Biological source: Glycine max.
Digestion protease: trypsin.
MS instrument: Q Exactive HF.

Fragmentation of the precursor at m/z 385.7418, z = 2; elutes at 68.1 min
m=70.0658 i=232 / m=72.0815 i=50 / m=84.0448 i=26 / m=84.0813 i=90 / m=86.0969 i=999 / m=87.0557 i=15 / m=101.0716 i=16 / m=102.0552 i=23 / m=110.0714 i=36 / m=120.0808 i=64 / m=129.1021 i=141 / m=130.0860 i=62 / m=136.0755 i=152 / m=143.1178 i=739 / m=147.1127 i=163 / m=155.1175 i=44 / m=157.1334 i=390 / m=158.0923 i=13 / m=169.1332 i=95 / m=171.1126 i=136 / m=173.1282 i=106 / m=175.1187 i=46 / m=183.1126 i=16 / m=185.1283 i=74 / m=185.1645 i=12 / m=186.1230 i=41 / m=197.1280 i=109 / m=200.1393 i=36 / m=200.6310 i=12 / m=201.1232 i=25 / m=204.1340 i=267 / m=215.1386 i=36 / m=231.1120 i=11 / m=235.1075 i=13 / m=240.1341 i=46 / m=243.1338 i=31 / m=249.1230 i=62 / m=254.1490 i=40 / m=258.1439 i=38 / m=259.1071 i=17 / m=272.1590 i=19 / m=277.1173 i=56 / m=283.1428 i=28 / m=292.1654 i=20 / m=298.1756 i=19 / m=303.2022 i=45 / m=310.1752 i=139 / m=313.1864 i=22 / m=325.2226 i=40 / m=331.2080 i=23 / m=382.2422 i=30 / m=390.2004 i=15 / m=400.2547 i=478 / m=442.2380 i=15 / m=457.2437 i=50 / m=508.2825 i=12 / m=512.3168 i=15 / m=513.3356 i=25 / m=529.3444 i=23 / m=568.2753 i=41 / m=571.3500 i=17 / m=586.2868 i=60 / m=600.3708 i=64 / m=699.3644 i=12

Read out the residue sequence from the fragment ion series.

The precursor has m/z 385.7418 and charge 2+, which gives a neutral mass of 769.469 Da.

From a start of water plus a proton (19.018), the y ions read from the C-terminal end:
y1 147.1127: +128.0949 = K
y2 204.1340: +57.0213 = G
y3 303.2022: +99.0682 = V
y4 400.2547: +97.0525 = P
y5 513.3356: +113.0809 = L/I
y6 600.3708: +87.0352 = S
Interval from the last y ion to the full peptide (MH+): 170.11 = a gap consistent with A + V, or G + L/I

Beginning at a proton (1.007), read the b ions from the N-terminus:
b2 171.1126: +170.1053 = a gap consistent with A + V, or G + L/I
b3 258.1439: +87.0313 = S

Putting the steps together: [gap 170.1053]SLPVGK. This is not a full sequence. L = Leu or Ile.

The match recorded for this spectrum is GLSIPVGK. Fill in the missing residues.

GL weighs 170.106, for the gap of 170.1053.
Calculated mass 769.470 Da; observed 769.469 Da.

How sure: very strong
Interpreted peaks: 70.0658 -> Imm-P; 72.0815 -> Imm-V; 84.0813 -> Imm-K-NH3; 86.0969 -> Imm-L/I; 129.1021 -> y1-H2O; 130.0860 -> y1-NH3; 143.1178 -> a2; 147.1127 -> y1; 169.1332 -> int(PV-CO); 171.1126 -> b2; 173.1282 -> int(LS-CO); 183.1126 -> int(LS-H2O); 186.1230 -> y2-H2O; 197.1280 -> int(PV); 200.6310 -> y4^2; 201.1232 -> int(LS); 204.1340 -> y2; 240.1341 -> b3-H2O; 254.1490 -> int(PVG); 258.1439 -> b3; 298.1756 -> int(SIP); 303.2022 -> y3; 382.2422 -> y4-H2O; 400.2547 -> y4; 513.3356 -> y5; 600.3708 -> y6